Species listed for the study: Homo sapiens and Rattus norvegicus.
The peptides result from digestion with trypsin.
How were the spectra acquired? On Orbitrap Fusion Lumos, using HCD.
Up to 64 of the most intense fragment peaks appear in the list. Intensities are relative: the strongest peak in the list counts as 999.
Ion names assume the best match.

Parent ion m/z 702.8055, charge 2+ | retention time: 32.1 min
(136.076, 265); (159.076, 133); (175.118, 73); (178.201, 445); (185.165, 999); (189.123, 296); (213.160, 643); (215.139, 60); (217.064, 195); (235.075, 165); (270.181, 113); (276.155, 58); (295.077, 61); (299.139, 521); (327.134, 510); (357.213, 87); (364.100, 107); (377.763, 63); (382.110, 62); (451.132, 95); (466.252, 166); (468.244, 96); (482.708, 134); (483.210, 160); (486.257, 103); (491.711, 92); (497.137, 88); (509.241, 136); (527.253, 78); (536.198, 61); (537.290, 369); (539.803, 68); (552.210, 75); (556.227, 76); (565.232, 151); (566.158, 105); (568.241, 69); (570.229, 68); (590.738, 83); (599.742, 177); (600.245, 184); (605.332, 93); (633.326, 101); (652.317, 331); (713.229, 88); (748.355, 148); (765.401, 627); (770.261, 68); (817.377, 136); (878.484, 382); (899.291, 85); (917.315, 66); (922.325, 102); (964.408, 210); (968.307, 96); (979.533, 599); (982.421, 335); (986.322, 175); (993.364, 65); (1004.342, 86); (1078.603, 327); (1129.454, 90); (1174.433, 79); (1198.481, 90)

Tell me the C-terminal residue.
Valine [V].

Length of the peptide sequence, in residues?
13 residues long.

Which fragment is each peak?
| m/z | ion |
|---|---|
| 189.123 | y2 |
| 276.155 | y3 |
| 570.229 | y5 |
| 213.160 | b2 |
| 270.181 | b3 |
| 357.213 | b4 |
| 486.257 | b5 |
| 633.326 | b6 |
| 748.355 | b7 |
| 982.421 | b9 |
| 1129.454 | b10 |
| 552.210 | y5-H2O |
| 1174.433 | y11-H2O |
| 468.244 | b5-H2O |
| 817.377 | b8-H2O |
| 964.408 | b9-H2O |
| 1198.481 | b11-H2O |
| 185.165 | a2 |
| 605.332 | a6 |
| 364.100 | internal SM(ox)M(ox)-H2O |
| 382.110 | internal SM(ox)M(ox) |
| 497.137 | internal DSM(ox)M(ox) |

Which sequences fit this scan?
IVGSEFDSM(ox)M(ox)SAV
Reliability: 0.99
Likely interfering peptide: YYVTIIDAPGHR (2+, m/z 702.87): y1 175.118, b2 327.134, y4 466.252, b4 527.253, y5 537.290, y6 652.317, y7 765.401, y8 878.484, y9 979.533, y10 1078.603